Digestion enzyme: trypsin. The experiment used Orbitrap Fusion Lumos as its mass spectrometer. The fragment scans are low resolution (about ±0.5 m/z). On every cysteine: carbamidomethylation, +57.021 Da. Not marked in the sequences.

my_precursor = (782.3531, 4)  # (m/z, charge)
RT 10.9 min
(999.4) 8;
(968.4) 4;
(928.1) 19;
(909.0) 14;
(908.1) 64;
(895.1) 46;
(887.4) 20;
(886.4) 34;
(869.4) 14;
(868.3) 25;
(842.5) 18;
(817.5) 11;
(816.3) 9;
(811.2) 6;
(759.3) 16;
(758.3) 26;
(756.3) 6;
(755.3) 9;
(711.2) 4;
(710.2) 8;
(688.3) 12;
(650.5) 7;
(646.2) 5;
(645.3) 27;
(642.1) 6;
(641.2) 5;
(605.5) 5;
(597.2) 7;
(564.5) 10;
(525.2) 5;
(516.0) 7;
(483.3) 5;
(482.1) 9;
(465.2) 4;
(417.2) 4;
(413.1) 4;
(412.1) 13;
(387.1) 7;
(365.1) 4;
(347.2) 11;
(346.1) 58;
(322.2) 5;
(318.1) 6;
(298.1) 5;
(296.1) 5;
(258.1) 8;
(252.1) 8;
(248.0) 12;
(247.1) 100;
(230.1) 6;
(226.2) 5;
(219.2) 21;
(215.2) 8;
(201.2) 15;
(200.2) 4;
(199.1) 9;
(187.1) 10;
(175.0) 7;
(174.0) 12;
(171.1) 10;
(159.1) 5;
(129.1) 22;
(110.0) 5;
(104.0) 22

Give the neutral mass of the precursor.
In daltons, 3125.383, from (m/z − 1.00728) × 4.

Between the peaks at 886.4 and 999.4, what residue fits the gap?
The distance between the peaks is 113.0, which fits the residue mass of leucine or isoleucine (L/I), 113.1.

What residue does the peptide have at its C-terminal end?
Arginine, written R.

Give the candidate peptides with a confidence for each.
MDVVGTGQCHNIPCEEGDKLQLYCFR
Estimated probability: 99%

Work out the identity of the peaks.
- b2, 247.1
- y14++, 908.1
- b3, 346.1
- y22+++, 895.1
- y6, 886.4
- y4, 645.3
- y5, 758.3
- y6-H2O, 868.3
- immonium M, 104.0
- a2, 219.2
- y6 isotope, 887.4
- y5 isotope, 759.3
- y8++, 564.5
- y3, 482.1
- y7, 999.4
- b19+++, 710.2
- a3, 318.1
- y4 isotope, 646.2
- y2, 322.2
- immonium H, 110.0
- a4, 417.2
- y3-NH3, 465.2

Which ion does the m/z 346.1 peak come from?
Ion: b3. m/z: 346.1. Corresponds to the first 3 residues (MDV), charge 1+.